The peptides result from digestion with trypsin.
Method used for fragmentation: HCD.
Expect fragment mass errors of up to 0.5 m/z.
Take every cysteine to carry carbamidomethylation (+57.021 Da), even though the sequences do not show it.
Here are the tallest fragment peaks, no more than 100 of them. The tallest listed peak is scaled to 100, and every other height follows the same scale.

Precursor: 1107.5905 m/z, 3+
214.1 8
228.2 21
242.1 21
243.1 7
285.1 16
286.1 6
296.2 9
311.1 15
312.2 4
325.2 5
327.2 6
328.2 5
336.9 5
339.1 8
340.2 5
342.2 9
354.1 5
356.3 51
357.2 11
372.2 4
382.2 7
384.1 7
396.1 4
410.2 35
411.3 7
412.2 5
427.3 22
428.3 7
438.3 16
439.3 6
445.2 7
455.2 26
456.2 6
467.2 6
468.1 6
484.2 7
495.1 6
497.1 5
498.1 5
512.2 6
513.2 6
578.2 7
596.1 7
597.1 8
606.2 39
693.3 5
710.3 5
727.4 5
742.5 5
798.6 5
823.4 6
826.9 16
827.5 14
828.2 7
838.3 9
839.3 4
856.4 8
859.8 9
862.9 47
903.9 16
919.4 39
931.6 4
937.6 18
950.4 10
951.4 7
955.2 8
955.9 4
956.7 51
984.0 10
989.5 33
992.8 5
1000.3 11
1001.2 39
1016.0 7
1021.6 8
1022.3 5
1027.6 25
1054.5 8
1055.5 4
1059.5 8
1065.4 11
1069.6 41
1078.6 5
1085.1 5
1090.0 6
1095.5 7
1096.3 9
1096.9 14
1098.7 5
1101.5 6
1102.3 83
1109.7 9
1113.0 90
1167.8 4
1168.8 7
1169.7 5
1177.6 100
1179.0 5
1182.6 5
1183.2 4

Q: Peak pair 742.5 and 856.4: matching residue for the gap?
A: Here the gap is 113.9, a match for asparagine (N) with its residue mass of 114.0.

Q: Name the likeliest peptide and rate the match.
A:
  AGLNVGTNQLESHYLAGGNVDRVVNALIAAQR (99%)

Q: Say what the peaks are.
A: 214.1 a3 | 228.2 b5(2+) | 242.1 b3 | 285.1 y2-H2O | 356.3 b4 | 357.2 b4 iso1 | 427.3 y4-H2O or a5 | 438.3 b5-NH3 | 439.3 b5-NH3 iso1 | 445.2 y4 | 455.2 b5 | 456.2 b5 iso1 | 512.2 b6 | 606.2 y11(2+) | 727.4 b8 | 742.5 y7 | 826.9 y16(2+) | 838.3 b9-NH3 or y8-H2O | 856.4 y8 | 862.9 y17(2+) | 903.9 y25(3+) | 919.4 y18(2+) | 937.6 y9-H2O or y26(3+) | 950.4 b10-H2O or y27-H2O(3+) | 989.5 y28(3+) or b20-H2O(2+) | 1054.5 y10 | 1055.5 y10 iso1 | 1069.6 y20(2+) | 1113.0 y21(2+) | 1177.6 y22(2+)

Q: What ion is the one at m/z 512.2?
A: The peak at m/z 512.2 belongs to b6, i.e. the first 6 residues (AGLNVG), charge 1+.

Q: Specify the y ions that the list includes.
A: y4, y7, y8, y10, y11, y16, y17, y18, y20, y21, y22 and y25.